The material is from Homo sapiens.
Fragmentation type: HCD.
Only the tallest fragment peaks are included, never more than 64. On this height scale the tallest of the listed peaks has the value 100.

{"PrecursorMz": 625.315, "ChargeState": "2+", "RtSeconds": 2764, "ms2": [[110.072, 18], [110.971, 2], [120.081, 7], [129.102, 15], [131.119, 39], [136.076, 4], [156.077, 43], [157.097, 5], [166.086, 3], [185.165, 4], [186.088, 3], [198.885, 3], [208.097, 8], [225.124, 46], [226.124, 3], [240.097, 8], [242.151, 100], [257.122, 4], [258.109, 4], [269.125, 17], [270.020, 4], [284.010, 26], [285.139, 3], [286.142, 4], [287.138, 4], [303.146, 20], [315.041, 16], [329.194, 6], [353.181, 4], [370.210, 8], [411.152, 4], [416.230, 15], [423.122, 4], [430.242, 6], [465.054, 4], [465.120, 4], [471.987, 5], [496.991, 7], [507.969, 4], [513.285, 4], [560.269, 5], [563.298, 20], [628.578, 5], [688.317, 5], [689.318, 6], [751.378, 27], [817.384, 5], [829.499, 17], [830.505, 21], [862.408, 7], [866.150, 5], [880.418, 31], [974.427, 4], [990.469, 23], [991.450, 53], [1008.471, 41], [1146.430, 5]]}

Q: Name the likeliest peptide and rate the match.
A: LQQESTFLFH
Est. probability: 0.99

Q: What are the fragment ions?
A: {"110.072": "imm H", "120.081": "imm F", "156.077": "y1", "225.124": "b2-NH3", "240.097": "internal-QE-H2O", "242.151": "b2", "257.122": "internal-QQ", "258.109": "internal-QE", "303.146": "y2", "353.181": "b3-NH3", "370.210": "b3", "416.230": "y3", "563.298": "y4", "751.378": "y6", "817.384": "b7-NH3", "862.408": "y7-H2O", "880.418": "y7", "990.469": "y8-H2O", "991.450": "y8-NH3", "1008.471": "y8"}

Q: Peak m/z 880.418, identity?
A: The peak at m/z 880.418 belongs to y7, i.e. the last 7 residues (ESTFLFH), charge 1+.

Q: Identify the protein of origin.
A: Nuclear pore complex protein Nup50 (NUP50, Q9UKX7), residues 230 to 239.